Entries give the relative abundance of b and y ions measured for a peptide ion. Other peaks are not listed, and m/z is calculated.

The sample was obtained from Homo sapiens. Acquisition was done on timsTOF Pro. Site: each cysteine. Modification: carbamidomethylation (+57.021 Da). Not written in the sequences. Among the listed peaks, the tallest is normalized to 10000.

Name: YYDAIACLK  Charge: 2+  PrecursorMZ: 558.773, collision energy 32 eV
m/z = 327.134 | intensity = 6089 | ion = b2
m/z = 420.228 | intensity = 5454 | ion = y3
m/z = 442.161 | intensity = 6636 | ion = b3
m/z = 491.265 | intensity = 7817 | ion = y4
m/z = 513.198 | intensity = 7910 | ion = b4
m/z = 626.282 | intensity = 10000 | ion = b5
m/z = 675.386 | intensity = 8818 | ion = y6
m/z = 790.413 | intensity = 7910 | ion = y7
m/z = 953.476 | intensity = 4272 | ion = y8

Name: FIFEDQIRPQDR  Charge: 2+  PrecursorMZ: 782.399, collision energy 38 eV
m/z = 261.160 | intensity = 10000 | ion = b2
m/z = 515.257 | intensity = 4348 | ion = y4
m/z = 671.358 | intensity = 8477 | ion = y5
m/z = 780.356 | intensity = 5723 | ion = b6
m/z = 912.501 | intensity = 4204 | ion = y7
m/z = 1027.528 | intensity = 9565 | ion = y8
m/z = 1049.542 | intensity = 5869 | ion = b8
m/z = 1274.653 | intensity = 4348 | ion = b10
m/z = 1303.639 | intensity = 5073 | ion = y10
m/z = 1389.680 | intensity = 6230 | ion = b11

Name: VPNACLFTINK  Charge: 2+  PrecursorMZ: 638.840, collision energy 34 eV
m/z = 374.240 | intensity = 10000 | ion = y3
m/z = 475.287 | intensity = 5000 | ion = y4
m/z = 542.239 | intensity = 5107 | ion = b5
m/z = 622.356 | intensity = 4202 | ion = y5
m/z = 735.440 | intensity = 6597 | ion = y6
m/z = 895.471 | intensity = 3618 | ion = y7
m/z = 966.508 | intensity = 2607 | ion = y8
m/z = 1080.551 | intensity = 6704 | ion = y9

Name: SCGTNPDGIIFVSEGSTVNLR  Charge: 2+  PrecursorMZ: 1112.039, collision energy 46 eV
m/z = 248.070 | intensity = 6553 | ion = b2
m/z = 288.203 | intensity = 7432 | ion = y2
m/z = 305.091 | intensity = 7026 | ion = b3
m/z = 501.314 | intensity = 4324 | ion = y4
m/z = 520.182 | intensity = 5405 | ion = b5
m/z = 602.362 | intensity = 3647 | ion = y5
m/z = 689.394 | intensity = 6079 | ion = y6
m/z = 746.416 | intensity = 1351 | ion = y7
m/z = 789.283 | intensity = 4189 | ion = b8
m/z = 875.458 | intensity = 1621 | ion = y8
m/z = 902.367 | intensity = 4055 | ion = b9
m/z = 962.490 | intensity = 10000 | ion = y9
m/z = 1015.451 | intensity = 3379 | ion = b10
m/z = 1061.559 | intensity = 3918 | ion = y10
m/z = 1208.627 | intensity = 4526 | ion = y11
m/z = 1321.711 | intensity = 3242 | ion = y12
m/z = 1348.620 | intensity = 3379 | ion = b13
m/z = 1434.795 | intensity = 2365 | ion = y13
m/z = 1491.817 | intensity = 4121 | ion = y14

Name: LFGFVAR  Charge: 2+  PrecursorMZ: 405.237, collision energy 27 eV
m/z = 246.156 | intensity = 5620 | ion = y2
m/z = 345.224 | intensity = 2386 | ion = y3
m/z = 492.293 | intensity = 3958 | ion = y4
m/z = 549.314 | intensity = 10000 | ion = y5
m/z = 696.383 | intensity = 5649 | ion = y6

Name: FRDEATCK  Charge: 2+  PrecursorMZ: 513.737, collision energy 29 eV
m/z = 304.177 | intensity = 2930 | ion = b2
m/z = 307.143 | intensity = 5215 | ion = y2
m/z = 419.204 | intensity = 5288 | ion = b3
m/z = 479.228 | intensity = 4500 | ion = y4
m/z = 548.246 | intensity = 5142 | ion = b4
m/z = 608.271 | intensity = 6714 | ion = y5
m/z = 619.283 | intensity = 6357 | ion = b5
m/z = 720.331 | intensity = 6929 | ion = b6
m/z = 723.298 | intensity = 4929 | ion = y6
m/z = 880.362 | intensity = 10000 | ion = b7

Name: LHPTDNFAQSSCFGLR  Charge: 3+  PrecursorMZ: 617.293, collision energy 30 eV
m/z = 251.150 | intensity = 2581 | ion = b2
m/z = 345.224 | intensity = 2610 | ion = y3
m/z = 413.697 | intensity = 299 | ion = y7++
m/z = 477.727 | intensity = 3315 | ion = y8++
m/z = 492.293 | intensity = 2798 | ion = y4
m/z = 513.245 | intensity = 3831 | ion = y9++
m/z = 564.278 | intensity = 2283 | ion = b5
m/z = 652.324 | intensity = 4158 | ion = y5
m/z = 678.321 | intensity = 5000 | ion = b6
m/z = 739.356 | intensity = 2827 | ion = y6
m/z = 800.365 | intensity = 2010 | ion = y14++
m/z = 825.389 | intensity = 3044 | ion = b7
m/z = 826.388 | intensity = 10000 | ion = y7
m/z = 896.426 | intensity = 2283 | ion = b8
m/z = 954.446 | intensity = 1848 | ion = y8
m/z = 1024.485 | intensity = 1522 | ion = b9
m/z = 1025.483 | intensity = 2336 | ion = y9

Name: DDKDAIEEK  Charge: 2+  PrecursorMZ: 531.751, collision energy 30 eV
m/z = 359.156 | intensity = 9526 | ion = b3
m/z = 405.198 | intensity = 10000 | ion = y3
m/z = 474.183 | intensity = 8423 | ion = b4
m/z = 545.220 | intensity = 4568 | ion = b5
m/z = 589.319 | intensity = 5825 | ion = y5
m/z = 658.304 | intensity = 4016 | ion = b6
m/z = 704.346 | intensity = 6929 | ion = y6
m/z = 787.347 | intensity = 4172 | ion = b7
m/z = 832.441 | intensity = 4568 | ion = y7

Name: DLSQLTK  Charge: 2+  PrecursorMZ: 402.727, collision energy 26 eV
m/z = 248.160 | intensity = 4622 | ion = y2
m/z = 361.245 | intensity = 4246 | ion = y3
m/z = 489.303 | intensity = 3350 | ion = y4
m/z = 576.335 | intensity = 10000 | ion = y5
m/z = 689.419 | intensity = 4529 | ion = y6

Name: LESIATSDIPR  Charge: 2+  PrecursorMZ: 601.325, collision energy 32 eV
m/z = 330.166 | intensity = 7085 | ion = b3
m/z = 443.250 | intensity = 6943 | ion = b4
m/z = 514.287 | intensity = 6738 | ion = b5
m/z = 759.400 | intensity = 10000 | ion = y7
m/z = 872.484 | intensity = 7432 | ion = y8
m/z = 930.478 | intensity = 6807 | ion = b9
m/z = 1027.531 | intensity = 3750 | ion = b10
m/z = 1088.558 | intensity = 2153 | ion = y10

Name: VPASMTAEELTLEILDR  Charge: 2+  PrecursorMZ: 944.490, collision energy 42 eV
m/z = 403.230 | intensity = 10000 | ion = y3
m/z = 486.238 | intensity = 3252 | ion = b5
m/z = 516.314 | intensity = 5039 | ion = y4
m/z = 658.323 | intensity = 813 | ion = b7
m/z = 758.441 | intensity = 2277 | ion = y6
m/z = 916.408 | intensity = 2603 | ion = b9
m/z = 972.572 | intensity = 6587 | ion = y8
m/z = 1029.492 | intensity = 5039 | ion = b10
m/z = 1101.615 | intensity = 5122 | ion = y9
m/z = 1130.540 | intensity = 6909 | ion = b11
m/z = 1301.695 | intensity = 4634 | ion = y11
m/z = 1402.742 | intensity = 2764 | ion = y12
m/z = 1533.783 | intensity = 732 | ion = y13

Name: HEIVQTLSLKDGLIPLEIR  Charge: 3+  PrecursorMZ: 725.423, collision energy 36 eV
m/z = 288.203 | intensity = 4119 | ion = y2
m/z = 380.193 | intensity = 9824 | ion = b3
m/z = 417.246 | intensity = 3765 | ion = y3
m/z = 454.745 | intensity = 3882 | ion = b8++
m/z = 479.261 | intensity = 3472 | ion = b4
m/z = 577.351 | intensity = 4353 | ion = y10++
m/z = 607.320 | intensity = 6235 | ion = b5
m/z = 627.382 | intensity = 2825 | ion = y5
m/z = 632.848 | intensity = 4766 | ion = b11++
m/z = 708.367 | intensity = 4587 | ion = b6
m/z = 740.466 | intensity = 6353 | ion = y6
m/z = 784.475 | intensity = 7646 | ion = y14++
m/z = 821.452 | intensity = 3235 | ion = b7
m/z = 848.504 | intensity = 4646 | ion = y15++
m/z = 898.038 | intensity = 5527 | ion = y16++
m/z = 908.484 | intensity = 6470 | ion = b8
m/z = 910.572 | intensity = 10000 | ion = y8
m/z = 954.580 | intensity = 6118 | ion = y17++
m/z = 1019.101 | intensity = 5942 | ion = y18++
m/z = 1021.568 | intensity = 2235 | ion = b9
m/z = 1025.599 | intensity = 5649 | ion = y9
m/z = 1153.694 | intensity = 2529 | ion = y10
m/z = 1547.879 | intensity = 4353 | ion = b14